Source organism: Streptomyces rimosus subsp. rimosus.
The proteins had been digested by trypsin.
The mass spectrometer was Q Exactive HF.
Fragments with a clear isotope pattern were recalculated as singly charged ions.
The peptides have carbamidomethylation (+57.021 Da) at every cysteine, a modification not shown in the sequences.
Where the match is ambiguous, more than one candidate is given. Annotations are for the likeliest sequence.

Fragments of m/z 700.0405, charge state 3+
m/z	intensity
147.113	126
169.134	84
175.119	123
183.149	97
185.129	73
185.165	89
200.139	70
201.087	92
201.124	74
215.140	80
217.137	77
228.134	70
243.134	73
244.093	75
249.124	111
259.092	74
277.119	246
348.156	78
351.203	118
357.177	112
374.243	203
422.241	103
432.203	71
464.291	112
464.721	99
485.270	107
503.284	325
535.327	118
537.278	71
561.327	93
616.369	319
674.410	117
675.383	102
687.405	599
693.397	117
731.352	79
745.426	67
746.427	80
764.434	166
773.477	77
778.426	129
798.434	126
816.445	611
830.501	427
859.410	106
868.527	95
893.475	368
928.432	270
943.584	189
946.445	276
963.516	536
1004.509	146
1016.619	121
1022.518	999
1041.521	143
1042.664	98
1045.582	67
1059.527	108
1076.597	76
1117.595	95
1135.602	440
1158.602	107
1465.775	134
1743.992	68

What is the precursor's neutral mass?
2097.100 Da, calculated as (m/z − 1.00728) × 3.

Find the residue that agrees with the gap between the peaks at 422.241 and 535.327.
The spacing comes out at 113.086. That corresponds to leucine or isoleucine (L/I), residue mass 113.084.

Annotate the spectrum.
y1 147.113
y3 374.243
y4 503.284
y5 616.369
y6 687.405
y7 816.445
y8 963.516
y9 1076.597
b5 422.241
b6 535.327
b8 693.397
b9 764.434
b10 893.475
b11 1022.518
b12 1135.602
y4-18 485.270
y7-18 798.434
b8-18 675.383
b9-18 746.427
b11-18 1004.509
b12-18 1117.595
int AI 185.129
int NL-28 200.139
int AE 201.087
int EL-28 215.140
int NL 228.134
int EL 243.134
int EN 244.093
int FE-28 249.124
int EE 259.092
int FE 277.119
int FEA 348.156
int PGPV 351.203
int IEN 357.177
int PGPVL 464.291

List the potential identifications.
APGPVLGTAEELFEAIENLK - 98%